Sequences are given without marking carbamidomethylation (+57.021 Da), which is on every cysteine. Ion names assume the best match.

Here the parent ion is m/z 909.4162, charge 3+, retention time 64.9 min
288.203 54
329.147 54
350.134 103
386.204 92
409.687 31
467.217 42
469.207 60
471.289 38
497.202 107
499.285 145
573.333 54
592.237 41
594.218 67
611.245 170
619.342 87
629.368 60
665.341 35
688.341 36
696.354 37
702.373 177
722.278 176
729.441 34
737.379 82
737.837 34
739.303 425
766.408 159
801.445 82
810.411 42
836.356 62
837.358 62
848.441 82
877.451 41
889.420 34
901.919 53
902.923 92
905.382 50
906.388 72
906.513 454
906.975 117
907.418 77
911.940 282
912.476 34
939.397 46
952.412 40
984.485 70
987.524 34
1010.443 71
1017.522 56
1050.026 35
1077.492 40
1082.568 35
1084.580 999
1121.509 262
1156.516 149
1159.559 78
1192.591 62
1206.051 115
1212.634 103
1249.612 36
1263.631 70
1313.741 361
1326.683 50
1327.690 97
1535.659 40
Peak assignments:
y2: 288.203
y5: 619.342
y6: 766.408
y8: 984.485
y18^2+: 1077.492
y20^2+: 1156.516
y21^2+: 1206.051
b14^2+: 836.356
b16-H2O^2+: 906.388
Candidate: EWVASSLDFDKDYDASMFETTIR - fairly confident, 90%
Modified residues: none
Elemental formula: C121H176N28O42S
Theoretical neutral mass: 2725.2218 Da
Bond coverage: 8 of 22
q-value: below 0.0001
Taxon: Arabidopsis thaliana
Order not fixed by the main ion series: E1-W2, A4-S5, S6-D14, S16-M17, E19-T21, I22-R23

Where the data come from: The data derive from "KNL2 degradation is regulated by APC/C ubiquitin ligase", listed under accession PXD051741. Source organism: Arabidopsis thaliana. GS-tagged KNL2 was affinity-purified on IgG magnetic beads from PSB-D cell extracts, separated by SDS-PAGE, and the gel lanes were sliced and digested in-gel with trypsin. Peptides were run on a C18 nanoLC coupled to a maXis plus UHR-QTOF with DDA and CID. Sample conditions: extract: IgG bead affinity purification, in-gel tryptic digest. Protease for the digest: trypsin. Data were collected on maXis.